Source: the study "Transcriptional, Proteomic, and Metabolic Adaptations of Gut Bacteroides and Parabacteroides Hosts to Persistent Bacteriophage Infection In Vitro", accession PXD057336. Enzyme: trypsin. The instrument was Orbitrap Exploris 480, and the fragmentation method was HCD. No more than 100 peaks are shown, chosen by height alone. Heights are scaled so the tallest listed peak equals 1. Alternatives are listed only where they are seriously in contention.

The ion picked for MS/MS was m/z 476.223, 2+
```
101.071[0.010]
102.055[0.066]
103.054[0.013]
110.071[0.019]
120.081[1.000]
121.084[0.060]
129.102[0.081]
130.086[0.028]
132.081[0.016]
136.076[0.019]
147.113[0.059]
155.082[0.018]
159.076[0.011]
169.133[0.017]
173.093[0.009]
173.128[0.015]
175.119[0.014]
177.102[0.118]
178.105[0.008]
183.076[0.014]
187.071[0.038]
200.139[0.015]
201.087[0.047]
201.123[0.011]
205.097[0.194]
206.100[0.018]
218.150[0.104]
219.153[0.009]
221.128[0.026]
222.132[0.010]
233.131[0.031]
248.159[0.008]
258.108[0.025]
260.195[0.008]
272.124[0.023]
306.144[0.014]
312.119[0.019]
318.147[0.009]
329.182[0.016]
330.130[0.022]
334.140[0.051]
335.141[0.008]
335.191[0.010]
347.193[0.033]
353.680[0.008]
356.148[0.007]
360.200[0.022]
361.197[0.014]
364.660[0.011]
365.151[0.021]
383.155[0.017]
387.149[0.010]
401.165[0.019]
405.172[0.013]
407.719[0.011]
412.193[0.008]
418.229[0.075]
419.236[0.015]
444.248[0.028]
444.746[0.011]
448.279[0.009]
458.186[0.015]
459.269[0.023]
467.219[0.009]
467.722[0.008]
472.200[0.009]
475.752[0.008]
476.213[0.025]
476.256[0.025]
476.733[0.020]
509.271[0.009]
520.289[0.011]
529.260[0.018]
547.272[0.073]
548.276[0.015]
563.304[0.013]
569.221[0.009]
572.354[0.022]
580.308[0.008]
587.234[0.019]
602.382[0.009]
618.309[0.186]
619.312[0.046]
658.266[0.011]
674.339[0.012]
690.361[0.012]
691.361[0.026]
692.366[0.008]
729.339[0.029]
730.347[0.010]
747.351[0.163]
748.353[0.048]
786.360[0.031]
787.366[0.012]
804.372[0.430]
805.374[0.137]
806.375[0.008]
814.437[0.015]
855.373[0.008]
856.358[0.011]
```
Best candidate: FGEAEAEAK
Confidence: 0.99
Lower-ranked matches: none found
Molecular formula: C41H62N10O16
Cleavages seen: 8 of 8
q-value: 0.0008
Precursor neutral mass: 950.431 Da
Cleavage: one end was not made by the enzyme
Order taken from the database: none
Assigned peaks:
102.06	E immonium
120.08	F immonium
121.08	F immonium 13C
129.10	y1-H2O+
130.09	y1-NH3+
147.11	y1+
159.08	int. GE-CO
173.09	int. EA-CO
177.10	a2+
178.11	a2+ 13C
183.08	int. EA-H2O
187.07	int. GE
200.14	y2-H2O+
201.09	int. EA
201.12	y2-NH3+
205.10	b2+
206.10	b2+ 13C
218.15	y2+
219.15	y2+ 13C
258.11	int. GEA
272.12	int. AEA
306.14	a3+
312.12	int. EAE-H2O
329.18	y3-H2O+
330.13	int. EAE
334.14	b3+
335.14	b3+ 13C
347.19	y3+
387.15	int. GEAE
401.17	int. EAEA
418.23	y4+
419.24	y4+ 13C
467.22	prec-H2O++
467.72	prec-H2O++ 13C
529.26	y5-H2O+
547.27	y5+
548.28	y5+ 13C
618.31	y6+
619.31	y6+ 13C
729.34	y7-H2O+
730.35	y7-H2O+ 13C
747.35	y7+
748.35	y7+ 13C
786.36	y8-H2O+
787.37	y8-H2O+ 13C
804.37	y8+
805.37	y8+ 13C
806.38	y8+ 13C2